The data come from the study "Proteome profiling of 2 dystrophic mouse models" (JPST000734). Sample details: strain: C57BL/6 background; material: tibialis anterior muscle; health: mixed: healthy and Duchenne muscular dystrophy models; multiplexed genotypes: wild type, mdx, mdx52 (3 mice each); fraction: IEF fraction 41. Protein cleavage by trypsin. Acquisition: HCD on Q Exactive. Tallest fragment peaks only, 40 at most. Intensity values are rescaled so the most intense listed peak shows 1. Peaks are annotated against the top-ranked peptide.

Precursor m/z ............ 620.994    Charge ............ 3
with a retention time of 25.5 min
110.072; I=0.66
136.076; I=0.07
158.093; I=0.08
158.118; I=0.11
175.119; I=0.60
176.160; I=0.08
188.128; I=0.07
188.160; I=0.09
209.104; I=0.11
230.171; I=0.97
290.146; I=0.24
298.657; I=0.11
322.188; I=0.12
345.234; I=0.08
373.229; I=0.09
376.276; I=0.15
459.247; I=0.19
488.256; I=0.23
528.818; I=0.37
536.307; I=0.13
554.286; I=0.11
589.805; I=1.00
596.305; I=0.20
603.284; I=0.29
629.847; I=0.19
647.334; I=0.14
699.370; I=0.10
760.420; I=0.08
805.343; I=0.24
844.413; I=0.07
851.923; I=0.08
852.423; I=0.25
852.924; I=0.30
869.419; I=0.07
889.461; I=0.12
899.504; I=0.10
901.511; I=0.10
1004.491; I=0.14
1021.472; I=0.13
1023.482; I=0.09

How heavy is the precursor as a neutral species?
By the relation M = (m/z − 1.00728) × 3, M is 1859.960 Da.

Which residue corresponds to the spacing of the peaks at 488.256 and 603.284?
A difference of 115.028 is observed; it matches aspartate (D), residue mass 115.027.

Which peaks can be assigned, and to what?
136.076 -> imm(Y); 230.171 -> intact tag; 345.234 -> a1; 373.229 -> b1; 376.276 -> y1; 488.256 -> b2; 528.818 -> y4(2+); 536.307 -> y2; 603.284 -> b3; 629.847 -> y6(2+); 699.370 -> y3; 805.343 -> b5

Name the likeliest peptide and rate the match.
(tmt)-E(me)DDSDK(tmt)YC(cam)K(tmt) (confidence 90%)

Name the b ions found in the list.
b1, b2, b3 and b5.

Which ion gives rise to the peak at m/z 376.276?
The peak at m/z 376.276 is assigned to y1, which represents the last residue (K), charge 1+.